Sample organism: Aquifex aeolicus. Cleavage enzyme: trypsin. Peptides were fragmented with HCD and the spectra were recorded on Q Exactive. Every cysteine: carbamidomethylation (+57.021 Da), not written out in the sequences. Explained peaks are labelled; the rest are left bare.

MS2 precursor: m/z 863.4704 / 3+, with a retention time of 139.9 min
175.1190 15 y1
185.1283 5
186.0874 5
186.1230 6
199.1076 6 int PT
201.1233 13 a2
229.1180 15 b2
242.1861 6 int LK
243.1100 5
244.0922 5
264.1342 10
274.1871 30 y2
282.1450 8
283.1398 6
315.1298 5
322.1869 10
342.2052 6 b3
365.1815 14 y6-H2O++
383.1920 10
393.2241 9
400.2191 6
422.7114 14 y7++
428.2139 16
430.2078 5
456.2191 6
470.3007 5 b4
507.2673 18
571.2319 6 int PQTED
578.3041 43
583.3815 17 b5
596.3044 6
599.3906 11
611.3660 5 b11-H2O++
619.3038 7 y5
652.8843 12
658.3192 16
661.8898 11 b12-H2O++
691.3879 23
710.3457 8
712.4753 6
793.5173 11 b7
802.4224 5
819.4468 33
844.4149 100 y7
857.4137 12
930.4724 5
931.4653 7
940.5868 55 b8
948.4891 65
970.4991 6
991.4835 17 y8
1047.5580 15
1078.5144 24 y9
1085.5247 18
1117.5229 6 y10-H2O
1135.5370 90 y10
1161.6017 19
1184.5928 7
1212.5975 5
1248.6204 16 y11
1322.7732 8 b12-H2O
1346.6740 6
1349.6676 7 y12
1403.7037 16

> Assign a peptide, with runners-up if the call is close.
DILKLPLFPTTTIGSFPQTEDVR
Estimated confidence: 0.99
Looks chimeric with: LAGGEPANFLDVGGGANVEQIANAFR/3 at m/z 863.10, with 185.13 = b2, 322.19 = y2, 393.22 = y3, 428.21 = b5, 507.27 = y4, 578.30 = y5, 596.30 = b7, 691.39 = y6, 710.35 = b8, 819.45 = y7, 857.41 = b9, 948.49 = y8, 970.50 = b10, 1047.56 = y9, 1085.52 = b11, 1161.60 = y10, 1184.59 = b12, 1346.67 = y13, 1403.70 = y14